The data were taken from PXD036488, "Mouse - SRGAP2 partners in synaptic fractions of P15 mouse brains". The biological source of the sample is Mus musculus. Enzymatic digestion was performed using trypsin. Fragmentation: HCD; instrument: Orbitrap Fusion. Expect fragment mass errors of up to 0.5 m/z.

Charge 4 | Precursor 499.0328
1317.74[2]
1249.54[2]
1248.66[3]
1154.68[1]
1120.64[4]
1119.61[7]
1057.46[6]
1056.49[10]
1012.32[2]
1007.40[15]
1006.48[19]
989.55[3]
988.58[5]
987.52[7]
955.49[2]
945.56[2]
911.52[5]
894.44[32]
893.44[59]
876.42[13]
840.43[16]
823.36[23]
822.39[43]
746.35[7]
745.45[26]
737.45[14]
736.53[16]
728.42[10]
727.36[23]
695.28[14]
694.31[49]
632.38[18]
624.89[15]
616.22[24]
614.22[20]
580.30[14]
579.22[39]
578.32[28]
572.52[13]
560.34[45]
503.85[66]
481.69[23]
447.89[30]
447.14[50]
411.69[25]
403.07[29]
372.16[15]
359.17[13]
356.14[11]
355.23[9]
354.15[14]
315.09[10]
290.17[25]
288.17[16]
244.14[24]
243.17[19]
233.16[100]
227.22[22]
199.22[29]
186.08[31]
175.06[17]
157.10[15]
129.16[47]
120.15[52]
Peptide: FIDKQLELLAQDYKLR
Est. probability: 99%
Elemental formula: C92H149N23O26
Calculated monoisotopic mass: 1992.1044 Da
Explained intensity: 67%
Backbone bonds with an ion: 10 of 15
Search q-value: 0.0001
Taxon: Mus musculus
Observed mass: 1992.102 Da
Order not fixed by the main ion series: F1-Q5, Y13-K14
Ion assignments:
m/z 175.06: y1
m/z 288.17: y2
m/z 579.22: y4
m/z 290.17: y4++
m/z 694.31: y5
m/z 822.39: y6
m/z 411.69: y6++
m/z 893.44: y7
m/z 447.14: y7++
m/z 1006.48: y8
m/z 503.85: y8++
m/z 1119.61: y9
m/z 560.34: y9++
m/z 1248.66: y10
m/z 624.89: y10++
m/z 632.38: b5
m/z 987.52: b8
m/z 157.10: y1-H2O
m/z 876.42: y7-NH3
m/z 736.53: y12-H2O++
m/z 243.17: b2-H2O
m/z 614.22: b5-H2O
m/z 727.36: b6-H2O
m/z 1154.68: b10-NH3
m/z 233.16: a2
m/z 745.45: b6 or y12++
m/z 120.15: immonium F
m/z 580.30: y4 isotope
m/z 695.28: y5 isotope
m/z 728.42: b6-H2O isotope
m/z 823.36: y6 isotope
m/z 894.44: y7 isotope
m/z 988.58: b8 isotope
m/z 1007.40: y8 isotope
m/z 1120.64: y9 isotope
m/z 1249.54: y10 isotope